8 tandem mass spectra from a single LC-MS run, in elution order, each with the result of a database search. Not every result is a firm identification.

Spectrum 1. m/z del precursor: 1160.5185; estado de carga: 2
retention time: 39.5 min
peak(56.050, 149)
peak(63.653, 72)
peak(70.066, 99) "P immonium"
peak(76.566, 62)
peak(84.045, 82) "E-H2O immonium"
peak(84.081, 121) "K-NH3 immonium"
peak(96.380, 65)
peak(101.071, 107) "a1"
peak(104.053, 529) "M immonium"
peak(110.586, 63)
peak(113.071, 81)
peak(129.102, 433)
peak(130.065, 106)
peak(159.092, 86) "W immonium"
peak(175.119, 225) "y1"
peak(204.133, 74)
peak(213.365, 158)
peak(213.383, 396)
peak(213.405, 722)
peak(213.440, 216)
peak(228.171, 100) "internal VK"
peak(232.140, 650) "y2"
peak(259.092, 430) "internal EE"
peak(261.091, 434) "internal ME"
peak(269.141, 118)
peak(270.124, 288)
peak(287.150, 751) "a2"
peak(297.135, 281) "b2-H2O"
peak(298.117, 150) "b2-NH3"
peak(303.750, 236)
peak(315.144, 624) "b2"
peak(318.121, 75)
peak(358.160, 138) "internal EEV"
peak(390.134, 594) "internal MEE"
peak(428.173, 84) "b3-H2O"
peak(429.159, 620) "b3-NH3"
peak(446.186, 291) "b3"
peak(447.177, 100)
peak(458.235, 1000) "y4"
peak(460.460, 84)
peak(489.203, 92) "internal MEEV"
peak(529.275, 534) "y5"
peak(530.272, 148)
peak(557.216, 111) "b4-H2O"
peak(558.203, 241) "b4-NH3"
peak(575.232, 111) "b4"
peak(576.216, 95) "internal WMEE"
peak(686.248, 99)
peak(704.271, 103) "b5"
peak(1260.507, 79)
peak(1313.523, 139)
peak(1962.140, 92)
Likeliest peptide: QWMEEVKNPNDQYEAPEGR
Reliability: probable
Runners-up: -
Mods: none
Elemental formula: C99H146N28O35S
Order taken from the database: Q1-W2, V6-E14, P16-E17

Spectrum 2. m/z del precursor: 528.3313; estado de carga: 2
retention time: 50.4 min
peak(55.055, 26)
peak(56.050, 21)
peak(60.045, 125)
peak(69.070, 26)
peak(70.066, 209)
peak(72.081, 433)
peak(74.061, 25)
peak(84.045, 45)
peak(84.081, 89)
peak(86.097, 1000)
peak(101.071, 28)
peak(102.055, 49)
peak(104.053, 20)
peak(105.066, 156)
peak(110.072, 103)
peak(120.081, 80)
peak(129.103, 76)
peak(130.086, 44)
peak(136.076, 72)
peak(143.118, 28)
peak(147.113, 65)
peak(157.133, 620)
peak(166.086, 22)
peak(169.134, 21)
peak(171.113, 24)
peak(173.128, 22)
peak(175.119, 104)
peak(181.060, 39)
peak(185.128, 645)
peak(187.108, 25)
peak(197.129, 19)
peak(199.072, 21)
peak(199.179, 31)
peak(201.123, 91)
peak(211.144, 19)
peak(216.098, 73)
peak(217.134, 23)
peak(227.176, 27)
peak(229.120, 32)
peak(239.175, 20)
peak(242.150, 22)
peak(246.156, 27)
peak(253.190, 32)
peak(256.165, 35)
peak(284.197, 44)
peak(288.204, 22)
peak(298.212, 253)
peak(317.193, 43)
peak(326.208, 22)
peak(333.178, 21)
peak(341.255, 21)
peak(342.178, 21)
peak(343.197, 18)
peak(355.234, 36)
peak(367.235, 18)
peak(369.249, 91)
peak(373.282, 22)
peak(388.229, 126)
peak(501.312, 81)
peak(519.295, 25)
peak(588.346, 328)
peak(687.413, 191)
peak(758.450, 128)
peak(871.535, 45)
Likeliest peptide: unknown

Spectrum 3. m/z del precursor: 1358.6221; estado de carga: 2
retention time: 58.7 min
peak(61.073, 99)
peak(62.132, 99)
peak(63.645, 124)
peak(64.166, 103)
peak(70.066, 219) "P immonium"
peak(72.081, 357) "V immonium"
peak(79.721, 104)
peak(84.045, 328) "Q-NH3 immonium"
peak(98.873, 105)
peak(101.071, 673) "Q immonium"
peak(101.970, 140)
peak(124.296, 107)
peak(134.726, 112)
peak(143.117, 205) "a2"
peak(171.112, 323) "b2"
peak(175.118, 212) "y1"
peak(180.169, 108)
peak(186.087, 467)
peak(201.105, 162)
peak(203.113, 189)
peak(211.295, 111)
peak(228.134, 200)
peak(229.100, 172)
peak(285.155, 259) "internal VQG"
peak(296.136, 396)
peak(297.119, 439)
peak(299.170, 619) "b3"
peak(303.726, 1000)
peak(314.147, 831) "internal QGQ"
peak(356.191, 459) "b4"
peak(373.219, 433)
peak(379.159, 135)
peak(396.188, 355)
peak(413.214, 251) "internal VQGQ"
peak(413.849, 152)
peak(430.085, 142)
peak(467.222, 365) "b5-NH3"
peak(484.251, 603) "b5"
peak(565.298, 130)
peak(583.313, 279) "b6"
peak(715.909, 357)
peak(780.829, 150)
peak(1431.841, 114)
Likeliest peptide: AVQGQVPMYGTTYDFGNDGTYYLR
Reliability: probable
Runners-up: -
Mods: none
Elemental formula: C122H174N30O39S
Order taken from the database: A1-V2, P7-L23

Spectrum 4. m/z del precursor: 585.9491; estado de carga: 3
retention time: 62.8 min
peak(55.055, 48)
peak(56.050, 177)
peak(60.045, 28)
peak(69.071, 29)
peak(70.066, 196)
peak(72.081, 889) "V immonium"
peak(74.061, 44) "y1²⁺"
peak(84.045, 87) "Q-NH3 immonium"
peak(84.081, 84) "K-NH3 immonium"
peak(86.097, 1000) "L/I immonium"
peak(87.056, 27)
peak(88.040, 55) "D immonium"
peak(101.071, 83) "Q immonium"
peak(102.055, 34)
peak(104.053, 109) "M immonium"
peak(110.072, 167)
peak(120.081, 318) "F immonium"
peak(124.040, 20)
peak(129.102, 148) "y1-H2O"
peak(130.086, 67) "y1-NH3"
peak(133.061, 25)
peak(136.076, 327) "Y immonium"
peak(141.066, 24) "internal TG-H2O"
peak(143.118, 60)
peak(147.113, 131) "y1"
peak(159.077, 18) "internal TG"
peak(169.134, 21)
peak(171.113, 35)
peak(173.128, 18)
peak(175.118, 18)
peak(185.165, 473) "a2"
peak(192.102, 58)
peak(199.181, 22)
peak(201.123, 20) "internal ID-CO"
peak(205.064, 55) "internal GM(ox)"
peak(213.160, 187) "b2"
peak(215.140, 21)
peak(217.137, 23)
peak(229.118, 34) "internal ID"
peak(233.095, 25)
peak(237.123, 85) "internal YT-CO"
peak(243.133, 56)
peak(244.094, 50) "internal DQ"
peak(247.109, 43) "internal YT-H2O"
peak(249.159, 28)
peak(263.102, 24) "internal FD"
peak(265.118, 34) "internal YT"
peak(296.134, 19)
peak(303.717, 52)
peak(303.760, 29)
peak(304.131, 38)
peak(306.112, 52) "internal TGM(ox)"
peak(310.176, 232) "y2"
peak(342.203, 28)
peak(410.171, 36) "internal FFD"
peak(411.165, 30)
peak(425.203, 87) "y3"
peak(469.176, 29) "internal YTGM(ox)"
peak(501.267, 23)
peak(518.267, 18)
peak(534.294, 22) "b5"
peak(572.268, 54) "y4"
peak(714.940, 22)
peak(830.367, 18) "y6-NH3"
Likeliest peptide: VLYTGM(ox)IDQFFDYK
Reliability: probable
Runners-up: -
Mods: oxidation on M6
Elemental formula: C83H118N16O24S
Order taken from the database: V1-L2, Y3-G5, M6-F10

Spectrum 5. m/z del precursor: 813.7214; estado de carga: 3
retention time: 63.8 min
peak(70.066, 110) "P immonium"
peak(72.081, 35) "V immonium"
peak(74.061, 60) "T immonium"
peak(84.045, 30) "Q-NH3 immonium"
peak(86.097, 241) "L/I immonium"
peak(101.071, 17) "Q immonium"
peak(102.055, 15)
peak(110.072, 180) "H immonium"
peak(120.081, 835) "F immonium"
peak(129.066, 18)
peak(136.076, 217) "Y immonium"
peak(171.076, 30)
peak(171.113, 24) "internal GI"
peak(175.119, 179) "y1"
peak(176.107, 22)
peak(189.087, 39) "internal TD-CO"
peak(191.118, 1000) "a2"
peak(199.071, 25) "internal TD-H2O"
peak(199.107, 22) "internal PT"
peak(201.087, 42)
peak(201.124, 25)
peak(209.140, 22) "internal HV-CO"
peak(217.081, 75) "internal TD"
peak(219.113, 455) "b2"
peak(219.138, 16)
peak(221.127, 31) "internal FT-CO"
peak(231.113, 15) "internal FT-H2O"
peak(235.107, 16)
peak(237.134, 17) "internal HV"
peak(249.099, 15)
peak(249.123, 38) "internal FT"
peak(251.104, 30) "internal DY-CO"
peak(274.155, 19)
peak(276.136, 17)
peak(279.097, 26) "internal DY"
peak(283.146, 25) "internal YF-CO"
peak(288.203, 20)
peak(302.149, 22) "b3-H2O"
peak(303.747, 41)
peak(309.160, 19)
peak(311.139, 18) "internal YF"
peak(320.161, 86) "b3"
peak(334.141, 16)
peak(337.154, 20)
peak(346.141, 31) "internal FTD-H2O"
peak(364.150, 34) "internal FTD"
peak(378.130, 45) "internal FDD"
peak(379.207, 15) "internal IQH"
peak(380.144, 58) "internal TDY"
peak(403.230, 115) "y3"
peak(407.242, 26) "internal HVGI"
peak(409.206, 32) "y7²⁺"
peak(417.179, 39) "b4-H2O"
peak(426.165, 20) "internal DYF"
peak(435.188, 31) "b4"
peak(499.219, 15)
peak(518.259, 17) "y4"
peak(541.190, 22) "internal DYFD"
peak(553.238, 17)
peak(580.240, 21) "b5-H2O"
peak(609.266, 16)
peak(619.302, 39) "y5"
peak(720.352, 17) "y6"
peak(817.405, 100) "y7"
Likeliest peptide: AFTDYFDDIQHVGIPTTDLDR
Reliability: probable
Runners-up: -
Mods: none
Elemental formula: C109H159N27O37
Order taken from the database: A1-F2, Y5-I14, L19-D20

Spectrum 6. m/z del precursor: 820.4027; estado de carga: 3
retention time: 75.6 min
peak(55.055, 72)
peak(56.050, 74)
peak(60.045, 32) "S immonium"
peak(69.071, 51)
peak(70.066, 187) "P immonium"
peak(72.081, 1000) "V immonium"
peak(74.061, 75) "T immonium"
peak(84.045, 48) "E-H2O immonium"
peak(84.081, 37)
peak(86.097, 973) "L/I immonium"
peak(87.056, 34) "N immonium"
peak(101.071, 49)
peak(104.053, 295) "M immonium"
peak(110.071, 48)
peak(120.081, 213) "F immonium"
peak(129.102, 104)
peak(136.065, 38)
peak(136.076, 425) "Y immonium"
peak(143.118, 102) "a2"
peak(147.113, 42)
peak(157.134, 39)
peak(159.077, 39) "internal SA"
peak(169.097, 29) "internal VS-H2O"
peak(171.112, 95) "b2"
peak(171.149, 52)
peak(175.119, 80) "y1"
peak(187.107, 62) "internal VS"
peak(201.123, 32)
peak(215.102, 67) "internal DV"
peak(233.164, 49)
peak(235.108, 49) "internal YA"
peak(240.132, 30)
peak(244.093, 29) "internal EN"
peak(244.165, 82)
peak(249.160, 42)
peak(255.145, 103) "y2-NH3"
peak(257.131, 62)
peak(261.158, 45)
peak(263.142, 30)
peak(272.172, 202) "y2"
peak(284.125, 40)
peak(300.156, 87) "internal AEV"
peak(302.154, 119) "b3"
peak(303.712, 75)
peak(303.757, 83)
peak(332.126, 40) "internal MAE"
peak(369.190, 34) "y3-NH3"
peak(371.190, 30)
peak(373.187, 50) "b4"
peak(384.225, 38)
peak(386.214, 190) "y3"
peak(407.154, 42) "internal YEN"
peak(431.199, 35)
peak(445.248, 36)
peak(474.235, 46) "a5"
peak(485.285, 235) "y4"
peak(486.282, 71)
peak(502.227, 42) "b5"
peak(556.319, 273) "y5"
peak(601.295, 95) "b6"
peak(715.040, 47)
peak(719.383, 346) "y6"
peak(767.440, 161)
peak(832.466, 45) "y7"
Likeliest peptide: GLMAEVYENFTDVSAIYAVNPR
Reliability: confident
Runners-up: -
Mods: none
Elemental formula: C110H167N27O35S
Order taken from the database: G1-L2, Y7-A15

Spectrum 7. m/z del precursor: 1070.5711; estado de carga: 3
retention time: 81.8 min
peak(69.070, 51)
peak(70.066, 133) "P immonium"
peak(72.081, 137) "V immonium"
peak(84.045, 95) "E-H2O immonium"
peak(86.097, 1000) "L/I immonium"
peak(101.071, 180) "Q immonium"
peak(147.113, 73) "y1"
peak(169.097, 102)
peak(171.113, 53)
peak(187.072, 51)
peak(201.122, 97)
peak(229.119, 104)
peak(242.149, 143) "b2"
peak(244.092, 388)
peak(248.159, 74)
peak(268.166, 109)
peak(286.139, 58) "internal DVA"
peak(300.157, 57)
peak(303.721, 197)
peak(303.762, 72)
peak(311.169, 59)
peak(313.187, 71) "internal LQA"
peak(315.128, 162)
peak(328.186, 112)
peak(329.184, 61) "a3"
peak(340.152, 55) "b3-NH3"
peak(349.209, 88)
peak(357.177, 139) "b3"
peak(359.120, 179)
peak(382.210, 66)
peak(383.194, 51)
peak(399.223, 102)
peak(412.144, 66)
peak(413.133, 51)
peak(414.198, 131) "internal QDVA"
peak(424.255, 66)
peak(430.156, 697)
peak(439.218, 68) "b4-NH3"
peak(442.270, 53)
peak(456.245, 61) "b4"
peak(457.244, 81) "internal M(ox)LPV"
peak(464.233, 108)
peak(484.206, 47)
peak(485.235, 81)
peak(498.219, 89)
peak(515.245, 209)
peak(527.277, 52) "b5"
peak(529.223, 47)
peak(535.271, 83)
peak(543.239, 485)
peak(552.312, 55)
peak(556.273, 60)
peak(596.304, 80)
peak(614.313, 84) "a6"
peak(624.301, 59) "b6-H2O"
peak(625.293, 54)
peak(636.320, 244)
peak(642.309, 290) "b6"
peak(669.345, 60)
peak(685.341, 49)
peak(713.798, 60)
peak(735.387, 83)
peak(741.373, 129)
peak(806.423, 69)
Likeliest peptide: IQDVADM(ox)LPVSSLSFIEKYLTDLQARIK
Reliability: possible
Runners-up: -

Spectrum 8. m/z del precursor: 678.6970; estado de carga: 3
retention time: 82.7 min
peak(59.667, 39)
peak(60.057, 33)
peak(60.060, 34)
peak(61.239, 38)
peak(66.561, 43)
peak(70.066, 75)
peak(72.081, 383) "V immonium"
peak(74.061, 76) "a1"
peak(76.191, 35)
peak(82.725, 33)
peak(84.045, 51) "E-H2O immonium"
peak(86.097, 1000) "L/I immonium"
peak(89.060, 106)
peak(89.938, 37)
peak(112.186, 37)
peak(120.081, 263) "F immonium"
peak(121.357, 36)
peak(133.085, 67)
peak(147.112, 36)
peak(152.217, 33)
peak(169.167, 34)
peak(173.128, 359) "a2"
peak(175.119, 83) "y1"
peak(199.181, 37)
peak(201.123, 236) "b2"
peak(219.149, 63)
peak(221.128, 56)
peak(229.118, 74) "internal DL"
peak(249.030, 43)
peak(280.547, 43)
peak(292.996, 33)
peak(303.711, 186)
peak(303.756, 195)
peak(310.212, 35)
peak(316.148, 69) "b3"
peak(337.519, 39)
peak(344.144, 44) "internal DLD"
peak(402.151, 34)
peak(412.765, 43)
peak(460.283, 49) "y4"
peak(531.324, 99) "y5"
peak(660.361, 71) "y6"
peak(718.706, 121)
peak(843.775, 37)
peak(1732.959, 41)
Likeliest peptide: TVDLDAEGVILTFEATAIR
Reliability: probable
Runners-up: -
Mods: none
Elemental formula: C90H148N22O31
Order taken from the database: T1-V2, L4-F13, T16-I18

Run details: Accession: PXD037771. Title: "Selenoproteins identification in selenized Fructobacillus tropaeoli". Species: Fructobacillus tropaeoli. Experimental condition: strain: CRL 2034; material: cell-free extract; medium: MRSf; time: 24 h growth; extract: size-exclusion chromatography selenium peak fraction, trypsin digest. Digestion of the proteins employed trypsin. Measured on Q Exactive HF (HCD).